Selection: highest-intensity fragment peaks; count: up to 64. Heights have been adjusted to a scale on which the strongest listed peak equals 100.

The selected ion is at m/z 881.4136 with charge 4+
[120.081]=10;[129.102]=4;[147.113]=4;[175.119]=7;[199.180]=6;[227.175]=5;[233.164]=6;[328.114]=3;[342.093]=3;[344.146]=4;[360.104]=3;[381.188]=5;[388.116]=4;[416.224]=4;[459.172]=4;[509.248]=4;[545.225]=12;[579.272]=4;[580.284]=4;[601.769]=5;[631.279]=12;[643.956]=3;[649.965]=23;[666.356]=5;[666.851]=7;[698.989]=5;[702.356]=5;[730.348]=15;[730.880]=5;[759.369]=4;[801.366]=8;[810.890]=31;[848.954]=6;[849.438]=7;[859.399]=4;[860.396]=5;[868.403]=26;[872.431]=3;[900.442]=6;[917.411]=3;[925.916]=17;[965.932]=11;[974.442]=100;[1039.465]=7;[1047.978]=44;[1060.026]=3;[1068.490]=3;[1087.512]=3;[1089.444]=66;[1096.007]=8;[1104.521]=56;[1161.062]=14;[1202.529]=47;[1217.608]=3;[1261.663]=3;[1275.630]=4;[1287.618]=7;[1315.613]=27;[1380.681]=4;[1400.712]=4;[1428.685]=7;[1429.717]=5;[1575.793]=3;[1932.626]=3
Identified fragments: imm. F = 120.08; y1 = 175.12; int. LI-28 = 199.18; int. LI = 227.18; int. PDD = 328.11; int. EDD-18 = 342.09; y6-17(2+) = 344.15; int. EDD = 360.10; y4 = 416.22; int. VEDD = 459.17; b10(2+) = 545.23; y14(3+) = 579.27; b11(2+) = 601.77; b6 = 631.28; y16(3+) = 649.97; y11(2+) = 666.36; y11(2+) isotope = 666.85; y17(3+) = 698.99; a7 = 702.36; b7 = 730.35; y12(2+) = 730.88; y7 = 801.37; y13(2+) = 810.89; y14(2+) = 868.40; y8 = 900.44; y15-17(2+) = 917.41; y15(2+) = 925.92; y16-17(2+) = 965.93; y16(2+) = 974.44; y17-17(2+) = 1039.47; y17(2+) = 1047.98; b10 = 1089.44; y18-17(2+) = 1096.01; y18(2+) = 1104.52; y19(2+) = 1161.06; b11 = 1202.53; y20(2+) = 1217.61; a12 = 1287.62; b12 = 1315.61; b13 = 1428.69
Peptide: DRTSGNVEDDLIIFPDDC[+57.0215]EFKRVPQC[+57.0215]PSGR (99%)
Formula: C148H232N44O52S2; Mass error: -1.4 ppm; Protein match: Proteasomal ubiquitin receptor ADRM1 (ADRM1, Q16186); Protein positions: 63-92; Neutral mass: 3521.625 Da

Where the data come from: The sample was taken from Homo sapiens. Recorded for this sample: clinical group: histologically normal; time: fetal; material: ovary; extract: basic reversed-phase peptide fractionation; method: basic reversed-phase fractionation, LTQ Orbitrap Elite; fraction: 05. The sample was digested using trypsin. Fragmentation was done with HCD.